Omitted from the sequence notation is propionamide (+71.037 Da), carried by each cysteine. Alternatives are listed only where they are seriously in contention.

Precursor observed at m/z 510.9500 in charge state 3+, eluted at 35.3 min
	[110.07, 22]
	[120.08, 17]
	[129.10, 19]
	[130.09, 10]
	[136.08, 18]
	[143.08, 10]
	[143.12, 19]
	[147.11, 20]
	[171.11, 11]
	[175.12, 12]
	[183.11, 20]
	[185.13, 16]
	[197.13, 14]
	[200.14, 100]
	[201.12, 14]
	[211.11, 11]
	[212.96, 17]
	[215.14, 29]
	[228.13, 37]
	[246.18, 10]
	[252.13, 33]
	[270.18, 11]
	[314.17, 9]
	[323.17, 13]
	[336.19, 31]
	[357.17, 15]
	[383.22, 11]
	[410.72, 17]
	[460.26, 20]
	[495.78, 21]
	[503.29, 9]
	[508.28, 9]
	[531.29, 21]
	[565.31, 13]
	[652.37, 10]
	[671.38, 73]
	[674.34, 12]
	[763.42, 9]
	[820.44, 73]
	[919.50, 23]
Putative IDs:
1) NLELAAVGGSHVHVK (99%)
Elemental formula: C67H111N21O20
Calculated monoisotopic mass: 1529.8314 Da
Explained intensity: 59%
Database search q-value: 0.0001
From protein: Enoyl-[acyl-carrier-protein] reductase, mitochondrial (MECR, Q7YS70)
Neutral mass: 1529.828 Da
Annotated peaks:
147.11: y1 +K
246.18: y2 +V
763.42: y7
820.44: y8 +G
410.72: y8^2
919.50: y9 +V
460.26: y9^2
495.78: y10^2 +A
531.29: y11^2 +A
652.37: y13^2 +EL
228.13: b2 +NL
357.17: b3 +E
129.10: y1-H2O
130.09: y1-NH3
211.11: b2-NH3
200.14: a2
143.08: int. AA
143.12: int. AV-CO
171.11: int. AV
185.13: int. LA
314.17: int. ELA
110.07: imm. H

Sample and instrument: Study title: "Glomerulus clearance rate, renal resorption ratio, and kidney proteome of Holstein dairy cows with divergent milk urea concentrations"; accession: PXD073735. Sample: Bos taurus. Conditions of this sample: strain: German Holstein; material: kidney cortex and medulla; medium: total mixed ration, 15% crude protein. Proteolytic enzyme: trypsin. The instrument in this experiment was Q Exactive HF.